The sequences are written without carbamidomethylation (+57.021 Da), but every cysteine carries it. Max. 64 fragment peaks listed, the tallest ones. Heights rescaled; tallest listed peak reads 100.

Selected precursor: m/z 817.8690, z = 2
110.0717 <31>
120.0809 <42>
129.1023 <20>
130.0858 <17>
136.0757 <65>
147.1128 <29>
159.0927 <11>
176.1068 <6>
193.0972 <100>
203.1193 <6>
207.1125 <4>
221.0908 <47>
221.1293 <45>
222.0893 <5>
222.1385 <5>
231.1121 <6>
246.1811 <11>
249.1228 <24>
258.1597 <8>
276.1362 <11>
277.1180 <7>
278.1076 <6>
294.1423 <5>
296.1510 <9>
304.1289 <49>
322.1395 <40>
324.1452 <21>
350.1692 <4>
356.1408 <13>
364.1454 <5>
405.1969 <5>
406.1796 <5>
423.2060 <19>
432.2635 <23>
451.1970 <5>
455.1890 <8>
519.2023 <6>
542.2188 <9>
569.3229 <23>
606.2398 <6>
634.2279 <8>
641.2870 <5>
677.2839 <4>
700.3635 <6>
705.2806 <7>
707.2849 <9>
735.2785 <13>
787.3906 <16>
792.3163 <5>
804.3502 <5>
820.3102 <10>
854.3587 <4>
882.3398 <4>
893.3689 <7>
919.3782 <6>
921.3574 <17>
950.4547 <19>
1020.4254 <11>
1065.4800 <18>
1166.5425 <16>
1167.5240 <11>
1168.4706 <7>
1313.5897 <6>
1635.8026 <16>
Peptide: GYTFTDYAM[+15.9949]HWVK [high, 99%]
Theoretical neutral mass: 1633.7235 Da
Backbone bonds with an ion: 11 of 12
Peptide ends: one end was not made by the enzyme
Order not shown by the fragments: G1-Y2
Identified fragments: 110.0717 imm. H; 120.0809 imm. F; 129.1023 y1-H2O; 130.0858 y1-NH3; 136.0757 imm. Y; 147.1128 y1; 159.0927 imm. W; 193.0972 a2; 221.0908 b2; 221.1293 internal TF-CO; 231.1121 internal TF-H2O; 246.1811 y2; 249.1228 internal TF; 294.1423 a3; 296.1510 internal HW-CO; 304.1289 b3-H2O; 322.1395 b3; 324.1452 internal HW; 350.1692 internal TFT; 356.1408 internal AM[+15.9949]H; 432.2635 y3; 451.1970 b4-H2O; 519.2023 internal YAM[+15.9949]H; 542.2188 internal AM[+15.9949]HW; 569.3229 y4; 787.3906 y6; 919.3782 b8; 950.4547 y7; 1065.4800 y8; 1166.5425 y9; 1313.5897 y10

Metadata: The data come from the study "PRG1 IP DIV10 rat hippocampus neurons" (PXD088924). The sample was taken from Rattus norvegicus. Neurons lysed in NP-40 buffer; overnight immunoprecipitation with anti-PRG1 or IgG isotype control, protein A/G beads, Laemmli elution, SDS-PAGE; LC-MS/MS on Q Exactive HF-X. Conditions of this sample: material: primary hippocampal neurons, immunoprecipitate; time: 10 days in vitro. The sample was digested using trypsin. Instrument | Q Exactive HF-X. The peak lists were processed by MaxQuant, which moves fragments of known charge to their 1+ m/z.